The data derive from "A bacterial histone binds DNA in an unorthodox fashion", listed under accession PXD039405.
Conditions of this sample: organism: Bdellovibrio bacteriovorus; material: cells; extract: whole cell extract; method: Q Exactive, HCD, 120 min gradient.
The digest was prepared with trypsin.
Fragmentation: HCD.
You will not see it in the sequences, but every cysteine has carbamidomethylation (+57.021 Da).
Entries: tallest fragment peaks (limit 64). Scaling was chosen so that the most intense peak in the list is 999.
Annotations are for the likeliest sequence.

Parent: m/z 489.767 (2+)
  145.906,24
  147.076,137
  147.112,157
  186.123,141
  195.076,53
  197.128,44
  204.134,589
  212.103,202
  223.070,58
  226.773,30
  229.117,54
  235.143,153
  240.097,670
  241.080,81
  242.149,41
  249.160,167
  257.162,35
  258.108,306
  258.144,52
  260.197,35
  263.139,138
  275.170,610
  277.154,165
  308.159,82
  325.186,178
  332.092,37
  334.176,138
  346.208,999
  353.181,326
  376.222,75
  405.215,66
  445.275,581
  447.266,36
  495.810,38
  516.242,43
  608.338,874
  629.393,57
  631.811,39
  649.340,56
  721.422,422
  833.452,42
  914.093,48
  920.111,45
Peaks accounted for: {"147.11": "y1", "204.13": "y2", "275.17": "y3", "346.21": "y4", "445.28": "y5", "608.34": "y6", "721.42": "y7", "258.11": "b2", "186.12": "y2-H2O", "257.16": "y3-H2O", "258.14": "y3-NH3", "240.10": "b2-H2O", "241.08": "b2-NH3", "353.18": "b3-H2O", "516.24": "b4-H2O", "235.14": "internal-YV-CO", "242.15": "internal-QI", "249.16": "internal-IY-CO", "263.14": "internal-YV", "277.15": "internal-IY", "334.18": "internal-YVA", "376.22": "internal-IYV", "405.22": "internal-QIY"}
Sequence: EQIYVAAGK
Estimated confidence: near certain, 99%
Elemental formula: C44H71N11O14
Calculated mass: 977.5182 Da
Matched intensity: 84%
Cleavages seen: 7 of 8
Residues whose order the peaks leave open: E1-Q2